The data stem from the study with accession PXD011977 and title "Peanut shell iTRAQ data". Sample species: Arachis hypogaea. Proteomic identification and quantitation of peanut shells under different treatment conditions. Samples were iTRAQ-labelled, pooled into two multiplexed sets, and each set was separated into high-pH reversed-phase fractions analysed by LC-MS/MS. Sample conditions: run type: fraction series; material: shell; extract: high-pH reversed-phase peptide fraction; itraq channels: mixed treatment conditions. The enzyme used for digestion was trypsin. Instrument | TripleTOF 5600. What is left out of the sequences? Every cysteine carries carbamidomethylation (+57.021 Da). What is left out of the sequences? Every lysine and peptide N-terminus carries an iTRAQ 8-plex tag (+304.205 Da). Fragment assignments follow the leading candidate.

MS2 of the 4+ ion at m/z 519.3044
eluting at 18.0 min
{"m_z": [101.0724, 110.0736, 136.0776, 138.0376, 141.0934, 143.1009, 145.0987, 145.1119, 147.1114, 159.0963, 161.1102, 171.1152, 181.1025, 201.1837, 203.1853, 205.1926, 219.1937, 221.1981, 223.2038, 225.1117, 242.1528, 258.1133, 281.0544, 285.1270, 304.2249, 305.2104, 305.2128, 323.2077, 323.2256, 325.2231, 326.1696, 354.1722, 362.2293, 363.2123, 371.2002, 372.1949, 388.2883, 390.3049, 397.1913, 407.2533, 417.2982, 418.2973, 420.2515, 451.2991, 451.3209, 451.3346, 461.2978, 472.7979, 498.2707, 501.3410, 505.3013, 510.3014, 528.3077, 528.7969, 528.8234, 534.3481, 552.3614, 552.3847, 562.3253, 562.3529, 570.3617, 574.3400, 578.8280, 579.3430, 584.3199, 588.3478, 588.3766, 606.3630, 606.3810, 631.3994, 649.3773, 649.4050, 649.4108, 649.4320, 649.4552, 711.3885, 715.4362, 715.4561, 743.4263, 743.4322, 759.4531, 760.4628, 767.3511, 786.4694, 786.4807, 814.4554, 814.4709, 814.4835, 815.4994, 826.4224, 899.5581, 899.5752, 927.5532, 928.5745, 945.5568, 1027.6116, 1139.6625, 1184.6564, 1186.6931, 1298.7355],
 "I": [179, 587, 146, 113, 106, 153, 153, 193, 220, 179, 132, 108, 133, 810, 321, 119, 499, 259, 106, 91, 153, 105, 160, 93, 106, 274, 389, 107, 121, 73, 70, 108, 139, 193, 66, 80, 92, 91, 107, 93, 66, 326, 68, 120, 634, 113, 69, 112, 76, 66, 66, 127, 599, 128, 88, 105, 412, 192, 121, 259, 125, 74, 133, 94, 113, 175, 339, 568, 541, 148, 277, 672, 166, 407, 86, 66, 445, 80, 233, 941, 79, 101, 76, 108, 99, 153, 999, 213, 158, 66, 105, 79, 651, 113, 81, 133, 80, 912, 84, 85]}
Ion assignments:
mz,ion
110.0736,H immonium
305.2128,intact tag
363.2123,b4-H2O++
390.3049,a1
418.2973,b1
451.3209,y1
501.3410,b2-H2O
510.3014,y6++
528.3077,b7++
534.3481,y2-H2O
552.3614,y2
574.3400,y7++
584.3199,b8-NH3++
588.3766,b3-H2O
606.3810,b3
631.3994,y3-H2O
649.3773,b9++
649.4108,y3
715.4362,a4
743.4322,b4
759.4531,y4-H2O
760.4628,y4-NH3
786.4807,a5
814.4709,b5
899.5581,a6
927.5532,b6
1184.6564,b8
ID: ITSHALQELQPTK
Assignment confidence: 0.99
Other contenders: none
Mods: only the fixed ones
Molecular formula: C78[13C]14H156N24[15N]2O27
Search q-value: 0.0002
Taxon: Arachis hypogaea
Measured neutral mass: 2073.188 Da